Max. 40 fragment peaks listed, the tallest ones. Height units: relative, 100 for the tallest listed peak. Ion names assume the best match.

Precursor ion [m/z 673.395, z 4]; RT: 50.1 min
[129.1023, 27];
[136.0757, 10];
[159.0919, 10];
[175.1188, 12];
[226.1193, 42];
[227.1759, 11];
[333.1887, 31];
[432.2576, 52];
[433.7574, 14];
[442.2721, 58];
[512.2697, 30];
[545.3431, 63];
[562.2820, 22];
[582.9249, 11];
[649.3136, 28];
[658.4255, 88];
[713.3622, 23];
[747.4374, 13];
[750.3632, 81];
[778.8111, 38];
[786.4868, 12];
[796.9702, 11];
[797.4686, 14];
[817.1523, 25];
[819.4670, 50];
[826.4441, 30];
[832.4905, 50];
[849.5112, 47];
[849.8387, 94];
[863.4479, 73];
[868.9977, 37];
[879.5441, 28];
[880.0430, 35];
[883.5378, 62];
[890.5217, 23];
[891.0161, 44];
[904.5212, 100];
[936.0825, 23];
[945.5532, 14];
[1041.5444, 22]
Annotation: 175.1188 -> y1, 333.1887 -> y3, 432.2576 -> y4, 545.3431 -> y5, 658.4255 -> y6, 786.4868 -> y7, 883.5378 -> y8, 442.2721 -> y8²⁺, 879.5441 -> y17²⁺, 936.0825 -> y18²⁺, 778.8111 -> y22³⁺, 817.1523 -> y23³⁺, 849.5112 -> y24³⁺, 819.4670 -> b16²⁺, 868.9977 -> b17²⁺, 904.5212 -> b18²⁺, 433.7574 -> y8-NH3²⁺, 226.1193 -> int(PQ), 227.1759 -> int(LL), 849.8387 -> y24³⁺ isotope, 880.0430 -> y17²⁺ isotope
Match: GSPDGRHLLLLRPPGAVAPQLLVASR
Chance of being right: 99%
Next best: none close
Mods: none
Formula: C120H204N38O32
Species: Homo sapiens
Neutral mass: 2689.551 Da

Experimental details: This sample is of Homo sapiens origin. Proteolysis: trypsin. Dissociation method: HCD.